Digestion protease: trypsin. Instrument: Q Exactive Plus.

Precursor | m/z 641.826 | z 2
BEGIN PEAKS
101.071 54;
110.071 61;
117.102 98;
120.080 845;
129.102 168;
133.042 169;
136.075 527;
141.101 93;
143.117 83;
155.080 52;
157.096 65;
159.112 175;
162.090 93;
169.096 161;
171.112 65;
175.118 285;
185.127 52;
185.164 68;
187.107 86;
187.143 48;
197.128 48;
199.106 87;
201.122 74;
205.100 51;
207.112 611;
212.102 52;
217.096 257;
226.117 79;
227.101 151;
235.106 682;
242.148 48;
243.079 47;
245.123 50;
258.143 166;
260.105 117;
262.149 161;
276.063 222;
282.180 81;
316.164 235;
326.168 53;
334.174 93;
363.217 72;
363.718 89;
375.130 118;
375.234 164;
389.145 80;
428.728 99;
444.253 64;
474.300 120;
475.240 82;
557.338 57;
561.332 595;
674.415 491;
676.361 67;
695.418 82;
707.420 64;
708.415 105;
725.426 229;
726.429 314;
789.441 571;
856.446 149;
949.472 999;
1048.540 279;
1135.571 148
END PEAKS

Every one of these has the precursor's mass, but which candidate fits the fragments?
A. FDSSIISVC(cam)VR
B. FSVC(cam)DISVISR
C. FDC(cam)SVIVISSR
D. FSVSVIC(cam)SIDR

B. Tally of matched b and y ions: 2 for A, 13 for B, 5 for C and 7 for D.

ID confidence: 99%
Annotated peaks: 175.118 (y(1)), 262.149 (y(2)), 375.234 (y(3)), 474.300 (y(4)), 561.332 (y(5)), 674.415 (y(6)), 789.441 (y(7)), 949.472 (y(8)), 475.240 (y(8)^2), 1048.540 (y(9)), 1135.571 (y(10)), 235.106 (b(2)), 334.174 (b(3)), 245.123 (y(2)-NH3), 217.096 (b(2)-H2O), 316.164 (b(3)-H2O), 207.112 (a(2)), 159.112 (int(SV-CO)), 169.096 (int(SV-H2O)), 187.107 (int(SV)), 201.122 (int(IS)), 260.105 (int(VC(cam))), 276.063 (int(C(cam)D)), 375.130 (int(VC(cam)D)), 389.145 (int(C(cam)DI)), 120.080 (immonium F), 133.042 (immonium C(cam))